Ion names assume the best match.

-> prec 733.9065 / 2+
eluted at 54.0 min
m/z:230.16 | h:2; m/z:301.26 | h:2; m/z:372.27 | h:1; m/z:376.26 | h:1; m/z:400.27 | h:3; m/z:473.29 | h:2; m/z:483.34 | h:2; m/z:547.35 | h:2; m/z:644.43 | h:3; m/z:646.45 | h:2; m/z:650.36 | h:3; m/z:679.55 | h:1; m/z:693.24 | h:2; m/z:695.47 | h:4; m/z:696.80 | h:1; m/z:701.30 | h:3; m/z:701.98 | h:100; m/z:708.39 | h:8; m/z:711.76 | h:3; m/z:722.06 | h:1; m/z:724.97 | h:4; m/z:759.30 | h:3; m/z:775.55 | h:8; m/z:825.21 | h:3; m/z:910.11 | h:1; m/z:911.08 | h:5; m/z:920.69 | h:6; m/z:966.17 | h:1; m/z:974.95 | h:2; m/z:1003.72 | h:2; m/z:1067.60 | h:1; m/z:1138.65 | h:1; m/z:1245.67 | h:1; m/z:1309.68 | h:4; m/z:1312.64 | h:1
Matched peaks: y4 708.39 | y6 920.69 | p-H2O++ 724.97 | b5 759.30 | b4 644.43 | b2 400.27 | b3 547.35 | b1 301.26 | a2 372.27
Leading candidate: (+229.16)-AVM(+15.99)PDGQFK(+229.16) (confidence 0.85)
Formula: C60[13C]8H109N13[15N]2O18S
Explained intensity: 17%
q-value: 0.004
Source protein: Peroxiredoxin-1 (PRDX1, Q06830)
Termini: one end was not made by the enzyme
Order taken from the database: G6-K9

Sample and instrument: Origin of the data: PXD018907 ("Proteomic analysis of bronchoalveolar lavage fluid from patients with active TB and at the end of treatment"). The sample was obtained from Homo sapiens. Sample details: material: bronchoalveolar lavage fluid supernatant; mixed groups: active TB pretreatment and end of treatment in one TMT set; extract: albumin and IgG depleted, C18 StageTip fractionated peptides; fraction: fraction 4. The proteins were cleaved with trypsin. The fragmentation method was CID, and the measurements were made on Orbitrap Fusion Lumos. Fragment m/z values are accurate only to about 0.5.